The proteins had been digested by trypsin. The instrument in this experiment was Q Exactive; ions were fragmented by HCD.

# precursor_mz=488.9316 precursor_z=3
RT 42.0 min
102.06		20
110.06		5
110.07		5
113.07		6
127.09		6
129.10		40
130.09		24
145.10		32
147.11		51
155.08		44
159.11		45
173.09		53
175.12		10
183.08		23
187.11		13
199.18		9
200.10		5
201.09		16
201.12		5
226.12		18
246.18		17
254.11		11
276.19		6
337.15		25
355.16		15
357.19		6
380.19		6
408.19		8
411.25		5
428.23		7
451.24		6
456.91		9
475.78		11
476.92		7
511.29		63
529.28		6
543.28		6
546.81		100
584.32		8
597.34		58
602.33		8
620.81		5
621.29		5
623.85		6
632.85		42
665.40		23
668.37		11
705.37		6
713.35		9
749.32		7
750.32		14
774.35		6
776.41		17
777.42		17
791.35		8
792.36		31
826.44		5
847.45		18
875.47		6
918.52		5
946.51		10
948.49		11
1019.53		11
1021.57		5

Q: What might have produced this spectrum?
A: EAATAAERPPPGAVK
Estimated probability: 99%

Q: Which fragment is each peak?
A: y11 2+ 546.81 | y10 2+ 511.29 | y12 2+ 597.34 | a2 173.09 | y1 147.11 | y3 2+ 159.11 | int(PG) 155.08 | y13 2+ 632.85 | y1-H2O 129.10 | y1-NH3 130.09 | b2-H2O 183.08 | y7 665.40 | a1 102.06 | int(PGA) 226.12 | y2 246.18 | b2 201.09 | b4-H2O 355.16 | y9 2+ 475.78 | y14 2+ 668.37 | b3-H2O 254.11 | int(AAER) 428.23 | y13-H2O 2+ 623.85 | int(PG-CO) 127.09 | int(AER) 357.19 | y8 2+ 411.25

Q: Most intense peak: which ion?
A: Ion: y11 2+. m/z: 546.81. Corresponds to the last 11 residues (AAERPPPGAVK), charge 2+.

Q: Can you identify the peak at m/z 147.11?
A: m/z 147.11 corresponds to y1, i.e. the last residue (K), charge 1+.